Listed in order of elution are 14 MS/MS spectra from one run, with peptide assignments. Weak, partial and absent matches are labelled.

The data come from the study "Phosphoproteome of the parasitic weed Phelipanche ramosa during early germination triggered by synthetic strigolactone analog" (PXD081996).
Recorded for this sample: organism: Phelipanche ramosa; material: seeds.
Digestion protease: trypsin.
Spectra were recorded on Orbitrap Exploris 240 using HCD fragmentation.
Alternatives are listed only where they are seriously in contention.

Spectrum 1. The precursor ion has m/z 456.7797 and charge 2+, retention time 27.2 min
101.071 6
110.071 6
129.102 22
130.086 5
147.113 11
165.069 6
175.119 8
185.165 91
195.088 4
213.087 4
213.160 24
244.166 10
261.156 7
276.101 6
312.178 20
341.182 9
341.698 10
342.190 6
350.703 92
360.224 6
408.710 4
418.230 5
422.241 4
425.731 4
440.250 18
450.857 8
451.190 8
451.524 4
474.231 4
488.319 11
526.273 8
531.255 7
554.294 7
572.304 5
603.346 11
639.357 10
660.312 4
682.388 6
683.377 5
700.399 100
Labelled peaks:
- y1, 147.113
- y2, 261.156
- y3, 360.224
- y4, 488.319
- y5, 603.346
- y6, 700.399
- y6^2, 350.703
- b2, 213.160
- y1-H2O, 129.102
- y1-NH3, 130.086
- y6-H2O, 682.388
- y6-NH3, 683.377
- y6-H2O^2, 341.698
- y6-NH3^2, 342.190
- a2, 185.165
- PD internal, 213.087
- PDK internal, 341.182
- VPDK internal, 440.250
- PDKVN internal, 554.294
Match: LVPDKVNK [95%]
Elemental formula: C41H73N11O12; Monoisotopic mass: 911.5440 Da; Explained intensity: 76%; Neutral mass: 911.545 Da

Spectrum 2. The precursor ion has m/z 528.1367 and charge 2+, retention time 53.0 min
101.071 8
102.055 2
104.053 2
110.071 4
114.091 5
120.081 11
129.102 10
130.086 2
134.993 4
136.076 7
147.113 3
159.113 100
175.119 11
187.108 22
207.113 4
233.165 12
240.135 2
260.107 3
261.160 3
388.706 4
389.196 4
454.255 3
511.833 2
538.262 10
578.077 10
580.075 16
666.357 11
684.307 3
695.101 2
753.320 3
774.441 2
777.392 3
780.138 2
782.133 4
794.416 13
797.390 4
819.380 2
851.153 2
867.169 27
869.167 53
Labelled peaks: no ion series assigned
Match: unidentified
Neutral mass: 1054.259 Da

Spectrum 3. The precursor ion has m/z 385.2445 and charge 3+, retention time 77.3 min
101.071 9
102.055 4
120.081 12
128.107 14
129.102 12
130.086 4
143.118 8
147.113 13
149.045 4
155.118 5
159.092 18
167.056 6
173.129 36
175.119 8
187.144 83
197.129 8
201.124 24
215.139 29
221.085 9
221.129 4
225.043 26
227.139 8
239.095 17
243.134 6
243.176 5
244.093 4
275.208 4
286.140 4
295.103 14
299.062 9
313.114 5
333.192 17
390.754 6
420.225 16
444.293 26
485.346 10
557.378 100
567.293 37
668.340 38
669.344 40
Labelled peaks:
- y1, 147.113
- y2, 275.208
- y4, 485.346
- y4^2, 243.176
- b2, 243.134
- y1-H2O, 129.102
- y1-NH3, 130.086
- y7-H2O^2, 390.754
- a1, 102.055
- a2, 215.139
Match: ELLELAPIKK [45%]
Neutral mass: 1152.712 Da

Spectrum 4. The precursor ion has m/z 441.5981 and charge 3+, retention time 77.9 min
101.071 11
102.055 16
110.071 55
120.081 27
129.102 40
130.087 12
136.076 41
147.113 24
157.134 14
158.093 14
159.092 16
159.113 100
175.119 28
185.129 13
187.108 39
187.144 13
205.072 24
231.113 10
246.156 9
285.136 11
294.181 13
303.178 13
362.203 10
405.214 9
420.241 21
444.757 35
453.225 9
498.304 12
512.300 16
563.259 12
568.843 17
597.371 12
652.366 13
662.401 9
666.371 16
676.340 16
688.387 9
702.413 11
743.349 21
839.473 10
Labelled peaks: no ion series assigned
Match: none found
Neutral mass: 1321.772 Da

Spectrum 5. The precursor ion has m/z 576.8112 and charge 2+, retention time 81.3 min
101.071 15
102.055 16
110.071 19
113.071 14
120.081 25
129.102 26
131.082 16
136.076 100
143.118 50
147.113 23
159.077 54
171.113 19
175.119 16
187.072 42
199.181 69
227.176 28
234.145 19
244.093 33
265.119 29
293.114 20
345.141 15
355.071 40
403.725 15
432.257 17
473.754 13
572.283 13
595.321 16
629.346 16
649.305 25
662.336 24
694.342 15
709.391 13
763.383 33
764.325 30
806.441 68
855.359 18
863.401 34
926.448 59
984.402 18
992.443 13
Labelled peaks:
- y1, 147.113
- y2, 234.145
- y6, 662.336
- y7, 763.383
- y8, 926.448
- b2, 227.176
- y1-H2O, 129.102
- a2, 199.181
- E immonium, 102.055
- Y immonium, 136.076
Match: LLYTLEDASK [85%]
Elemental formula: C52H85N11O18; Monoisotopic mass: 1151.6074 Da; Explained intensity: 35%; Neutral mass: 1151.608 Da

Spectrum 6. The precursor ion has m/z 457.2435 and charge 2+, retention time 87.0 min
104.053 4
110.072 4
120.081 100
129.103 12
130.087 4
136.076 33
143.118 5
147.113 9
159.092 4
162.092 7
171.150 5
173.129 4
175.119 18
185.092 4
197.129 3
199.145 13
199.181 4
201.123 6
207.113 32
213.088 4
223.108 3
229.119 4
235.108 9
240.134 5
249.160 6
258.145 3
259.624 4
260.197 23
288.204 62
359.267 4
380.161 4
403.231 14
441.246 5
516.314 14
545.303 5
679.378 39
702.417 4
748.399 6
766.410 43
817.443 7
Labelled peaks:
- y1, 175.119
- y2, 288.204
- y3, 403.231
- y4, 516.314
- y5, 679.378
- y6, 766.410
- b2, 235.108
- y6-H2O, 748.399
- b3-H2O, 380.161
- a2, 207.113
- ID-CO internal, 201.123
- ID internal, 229.119
- F immonium, 120.081
- Y immonium, 136.076
Match: FSYIDIR [95%]
Elemental formula: C43H64N10O12; Monoisotopic mass: 912.4705 Da; Explained intensity: 71%; Neutral mass: 912.472 Da

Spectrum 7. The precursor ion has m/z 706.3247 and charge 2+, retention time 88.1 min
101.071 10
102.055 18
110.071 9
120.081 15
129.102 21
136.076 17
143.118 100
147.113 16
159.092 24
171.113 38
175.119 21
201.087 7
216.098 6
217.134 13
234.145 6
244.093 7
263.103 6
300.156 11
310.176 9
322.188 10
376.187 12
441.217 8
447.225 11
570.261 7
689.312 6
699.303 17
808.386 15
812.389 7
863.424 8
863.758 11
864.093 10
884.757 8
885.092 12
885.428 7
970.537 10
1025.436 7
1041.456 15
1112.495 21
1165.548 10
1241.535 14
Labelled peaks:
- y1, 147.113
- y2, 310.176
- y3, 441.217
- y4, 570.261
- y5, 699.303
- y6, 812.389
- y8, 1041.456
- y9, 1112.495
- y10, 1241.535
- b2, 171.113
- b3, 300.156
- y1-H2O, 129.102
- a2, 143.118
- EA internal, 201.087
- E immonium, 102.055
- Y immonium, 136.076
Match: GLEADNLEEMYK [99%]
Elemental formula: C60H94N14O23S; Monoisotopic mass: 1410.6337 Da; Explained intensity: 56%; Neutral mass: 1410.635 Da

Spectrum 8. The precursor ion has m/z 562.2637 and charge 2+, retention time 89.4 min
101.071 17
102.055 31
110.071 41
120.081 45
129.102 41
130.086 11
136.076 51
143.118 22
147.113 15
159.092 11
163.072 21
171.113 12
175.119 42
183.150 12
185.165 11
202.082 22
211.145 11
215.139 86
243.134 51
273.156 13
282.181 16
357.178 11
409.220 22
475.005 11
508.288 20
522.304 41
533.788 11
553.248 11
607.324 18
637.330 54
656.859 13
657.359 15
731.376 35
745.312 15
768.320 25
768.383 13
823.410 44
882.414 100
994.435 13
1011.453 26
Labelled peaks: no ion series assigned
Match: unassigned
Neutral mass: 1122.513 Da

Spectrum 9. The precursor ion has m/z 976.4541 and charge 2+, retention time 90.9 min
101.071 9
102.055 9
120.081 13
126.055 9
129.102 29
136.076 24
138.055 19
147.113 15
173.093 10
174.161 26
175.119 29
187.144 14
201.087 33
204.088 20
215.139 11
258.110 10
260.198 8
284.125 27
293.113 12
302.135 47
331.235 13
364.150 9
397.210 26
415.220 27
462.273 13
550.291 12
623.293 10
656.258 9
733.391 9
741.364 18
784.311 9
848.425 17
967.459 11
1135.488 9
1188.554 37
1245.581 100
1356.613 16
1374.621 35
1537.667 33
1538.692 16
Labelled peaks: no ion series assigned
Match: not identified
Neutral mass: 1950.894 Da

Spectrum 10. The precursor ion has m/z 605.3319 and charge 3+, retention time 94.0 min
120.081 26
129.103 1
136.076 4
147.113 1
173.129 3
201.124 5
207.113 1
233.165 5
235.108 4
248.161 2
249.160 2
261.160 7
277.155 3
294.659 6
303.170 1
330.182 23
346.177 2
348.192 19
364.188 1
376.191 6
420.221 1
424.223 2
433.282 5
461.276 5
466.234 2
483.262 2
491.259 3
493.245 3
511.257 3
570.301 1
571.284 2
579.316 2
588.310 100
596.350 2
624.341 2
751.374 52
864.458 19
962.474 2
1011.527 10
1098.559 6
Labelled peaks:
- y1, 147.113
- y1-H2O, 129.103
Match: EELGQLMTLEQGKPLK [35%]
Neutral mass: 1812.974 Da

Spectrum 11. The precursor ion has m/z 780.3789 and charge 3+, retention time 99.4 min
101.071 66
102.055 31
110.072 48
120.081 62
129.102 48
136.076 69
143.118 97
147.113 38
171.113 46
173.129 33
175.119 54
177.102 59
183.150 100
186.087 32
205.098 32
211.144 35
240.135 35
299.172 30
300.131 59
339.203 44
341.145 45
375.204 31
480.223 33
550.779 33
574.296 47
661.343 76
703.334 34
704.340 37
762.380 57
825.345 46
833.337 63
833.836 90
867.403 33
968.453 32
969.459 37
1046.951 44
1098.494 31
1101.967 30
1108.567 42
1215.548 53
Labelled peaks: no ion series assigned
Match: no peptide assigned
Neutral mass: 2338.115 Da

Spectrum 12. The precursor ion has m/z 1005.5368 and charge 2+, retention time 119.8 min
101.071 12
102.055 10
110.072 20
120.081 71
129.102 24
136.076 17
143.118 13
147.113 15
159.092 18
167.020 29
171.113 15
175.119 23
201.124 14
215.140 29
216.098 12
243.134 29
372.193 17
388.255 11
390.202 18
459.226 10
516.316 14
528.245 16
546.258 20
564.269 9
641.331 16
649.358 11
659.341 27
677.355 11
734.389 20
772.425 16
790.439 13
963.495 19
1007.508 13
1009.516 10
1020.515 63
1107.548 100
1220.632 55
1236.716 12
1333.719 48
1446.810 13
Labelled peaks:
- y1, 147.113
- y3, 388.255
- y4, 516.316
- y6, 734.389
- y11, 1107.548
- y12, 1220.632
- y13, 1333.719
- y14, 1446.810
- b2, 243.134
- b3, 390.202
- b5, 564.269
- b6, 677.355
- b7, 790.439
- y1-H2O, 129.102
- b3-H2O, 372.193
- b4-H2O, 459.226
- b5-H2O, 546.258
- b6-H2O, 659.341
- b7-H2O, 772.425
- a1, 102.055
- a2, 215.140
- a6, 649.358
- SI internal, 201.124
- GGT internal, 216.098
- Q immonium, 101.071
- F immonium, 120.081
Match: ELFSSILLAGGTSSMQQLK [99%]
Elemental formula: C88H148N22O29S; Monoisotopic mass: 2009.0503 Da; Explained intensity: 69%; Neutral mass: 2009.059 Da

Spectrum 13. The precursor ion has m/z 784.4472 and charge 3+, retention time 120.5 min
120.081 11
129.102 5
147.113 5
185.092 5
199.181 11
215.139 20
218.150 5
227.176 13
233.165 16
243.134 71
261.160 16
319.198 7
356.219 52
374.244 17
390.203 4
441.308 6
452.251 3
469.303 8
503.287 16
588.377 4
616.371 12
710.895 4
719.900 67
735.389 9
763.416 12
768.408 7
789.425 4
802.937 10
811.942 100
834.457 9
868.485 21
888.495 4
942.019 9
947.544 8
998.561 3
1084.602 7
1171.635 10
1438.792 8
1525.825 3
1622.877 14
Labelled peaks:
- y1, 147.113
- y2, 218.150
- y11, 1171.635
- y14, 1438.792
- y14^2, 719.900
- y15, 1525.825
- y15^2, 763.416
- y16, 1622.877
- y16^2, 811.942
- y17^2, 868.485
- y18^2, 942.019
- y19^2, 998.561
- b2, 243.134
- b3, 356.219
- b4, 469.303
- b5, 616.371
- y1-H2O, 129.102
- y14-H2O^2, 710.895
- y16-H2O^2, 802.937
- a2, 215.139
- PS internal, 185.092
- LI-CO internal, 199.181
- LI internal, 227.176
- F immonium, 120.081
Match: IELIFIPSPGIGHLVSTVEMAK [90%]
Elemental formula: C109H179N25O30S; Monoisotopic mass: 2350.2970 Da; Explained intensity: 78%; Neutral mass: 2350.320 Da

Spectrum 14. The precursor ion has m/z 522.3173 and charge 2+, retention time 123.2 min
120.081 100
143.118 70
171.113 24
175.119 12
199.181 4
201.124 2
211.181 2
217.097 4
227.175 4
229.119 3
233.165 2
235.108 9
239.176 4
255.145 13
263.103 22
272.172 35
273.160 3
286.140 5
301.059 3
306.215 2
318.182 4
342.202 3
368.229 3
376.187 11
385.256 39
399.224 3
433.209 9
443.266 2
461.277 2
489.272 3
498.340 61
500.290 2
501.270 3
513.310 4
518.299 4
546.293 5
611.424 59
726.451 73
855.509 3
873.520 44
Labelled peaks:
- y1, 175.119
- y2, 272.172
- y3, 385.256
- y4, 498.340
- y5, 611.424
- y5^2, 306.215
- y6, 726.451
- y7, 873.520
- b2, 171.113
- b3, 318.182
- b4, 433.209
- b5, 546.293
- y2-NH3, 255.145
- y3-NH3, 368.229
- y7-H2O, 855.509
- a2, 143.118
- a5, 518.299
- precursor-H2O^2, 513.310
- IL-CO internal, 199.181
- DI-CO internal, 201.124
- IL internal, 227.175
- DI internal, 229.119
- FD-CO internal, 235.108
- FD internal, 263.103
- DIL internal, 342.202
- FDI internal, 376.187
- FDIL internal, 489.272
- F immonium, 120.081
Match: LGFDILLPR [70%]
Neutral mass: 1042.620 Da